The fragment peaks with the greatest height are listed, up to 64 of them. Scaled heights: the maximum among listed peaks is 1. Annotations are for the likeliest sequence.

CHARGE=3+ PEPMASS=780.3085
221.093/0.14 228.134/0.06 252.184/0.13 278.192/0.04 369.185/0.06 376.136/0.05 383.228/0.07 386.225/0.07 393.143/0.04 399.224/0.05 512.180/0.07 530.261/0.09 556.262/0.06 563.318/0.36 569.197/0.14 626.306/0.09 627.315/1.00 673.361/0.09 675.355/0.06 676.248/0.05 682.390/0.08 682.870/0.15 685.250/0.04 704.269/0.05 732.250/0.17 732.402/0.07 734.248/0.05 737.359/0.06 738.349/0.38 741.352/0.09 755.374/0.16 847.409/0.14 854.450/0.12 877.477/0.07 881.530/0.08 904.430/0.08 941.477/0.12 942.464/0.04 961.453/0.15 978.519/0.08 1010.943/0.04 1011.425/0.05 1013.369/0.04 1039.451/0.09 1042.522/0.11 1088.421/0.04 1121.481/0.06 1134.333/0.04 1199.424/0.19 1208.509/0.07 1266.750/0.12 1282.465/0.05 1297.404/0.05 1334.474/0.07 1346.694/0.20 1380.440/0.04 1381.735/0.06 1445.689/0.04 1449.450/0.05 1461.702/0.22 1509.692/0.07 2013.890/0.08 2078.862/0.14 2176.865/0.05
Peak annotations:
| m/z | ion |
|---|---|
| 252.184 | y(2) |
| 383.228 | y(3) |
| 530.261 | y(4) |
| 627.315 | y(5) |
| 755.374 | y(6) |
| 854.450 | y(7) |
| 941.477 | y(8) |
| 1042.522 | y(9) |
| 1088.421 | y(20)++ |
| 221.093 | b(2) |
| 393.143 | b(4) |
| 732.250 | b(7) |
| 1297.404 | b(12) |
| 563.318 | y(5)-CH4SO |
| 737.359 | y(6)-H2O |
| 738.349 | y(6)-NH3 |
| 369.185 | y(6)-H2O++ |
| 877.477 | y(8)-CH4SO |
| 978.519 | y(9)-CH4SO |
| 1509.692 | y(14)-H3PO4 |
| 1010.943 | y(19)-H3PO4++ |
| 1039.451 | y(20)-H3PO4++ |
| 1013.369 | b(10)-H3PO4 |
| 1199.424 | b(12)-H3PO4 |
| 1380.440 | b(13)-H2O |
| 734.248 | b(14)-H2O++ |
| 704.269 | a(7) |
| 228.134 | internal-VQ |
| 376.136 | internal-PM(ox)M |
Interpretation: YGGDSDHPS(ph)DGETSVQPM(ox)MTK(+4)
Chance of being right: 0.55
Other contenders: YGGDSDHPS(ph)DGETSVQPMM(ox)TK(+4), probability 0.40
The site of the modification is ambiguous.
Protein: Microprocessor complex subunit DGCR8 (DGCR8, Q8WYQ5)
Position in protein: 267-287
Species: Homo sapiens

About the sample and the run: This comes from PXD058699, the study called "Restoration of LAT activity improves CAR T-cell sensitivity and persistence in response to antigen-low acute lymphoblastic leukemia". Sample origin: Homo sapiens. The protease used was trypsin. Source instrument: Q Exactive HF-X. Processing: isotope clusters collapsed and converted to charge 1; other peaks left as measured.